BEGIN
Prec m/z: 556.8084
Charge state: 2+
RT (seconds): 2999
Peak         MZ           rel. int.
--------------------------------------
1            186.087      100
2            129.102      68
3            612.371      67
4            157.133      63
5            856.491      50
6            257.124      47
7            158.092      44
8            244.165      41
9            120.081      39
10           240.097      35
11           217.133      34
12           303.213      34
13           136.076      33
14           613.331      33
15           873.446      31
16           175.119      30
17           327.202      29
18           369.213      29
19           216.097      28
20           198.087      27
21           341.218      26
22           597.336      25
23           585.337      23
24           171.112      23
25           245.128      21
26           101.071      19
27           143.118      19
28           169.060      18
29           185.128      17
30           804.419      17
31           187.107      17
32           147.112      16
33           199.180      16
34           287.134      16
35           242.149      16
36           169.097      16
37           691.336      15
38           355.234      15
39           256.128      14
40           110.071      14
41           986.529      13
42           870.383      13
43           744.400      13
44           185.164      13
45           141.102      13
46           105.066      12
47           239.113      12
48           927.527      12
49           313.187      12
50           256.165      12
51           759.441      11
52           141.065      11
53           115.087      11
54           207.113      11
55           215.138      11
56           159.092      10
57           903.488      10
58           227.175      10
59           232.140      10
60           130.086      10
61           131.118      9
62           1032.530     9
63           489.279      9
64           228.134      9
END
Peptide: NAAPFPTGLPK, 99%
Molecular formula: C52H81N13O14 | Share of listed intensity explained: 43% | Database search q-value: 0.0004 | Protein: Without children, isoform B (woc, A8JRE3) | Measured neutral mass: 1111.602 Da
Marked peaks: 147.112 y1 | 244.165 y2 | 612.371 y6 | 759.441 y7 | 856.491 y8 | 927.527 y9 | 186.087 b2 | 257.124 b3 | 129.102 y1-H2O | 130.086 y1-NH3 | 169.060 b2-NH3 | 239.113 b3-H2O | 240.097 b3-NH3 | 158.092 a2 | 256.128 int(PTG) | 369.213 int(PTGL) | 613.331 int(PFPTGL) | 120.081 F immonium

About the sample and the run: Source species: Drosophila melanogaster. Digestion of the proteins employed trypsin. The spectra come from Q Exactive, and fragmentation was by HCD.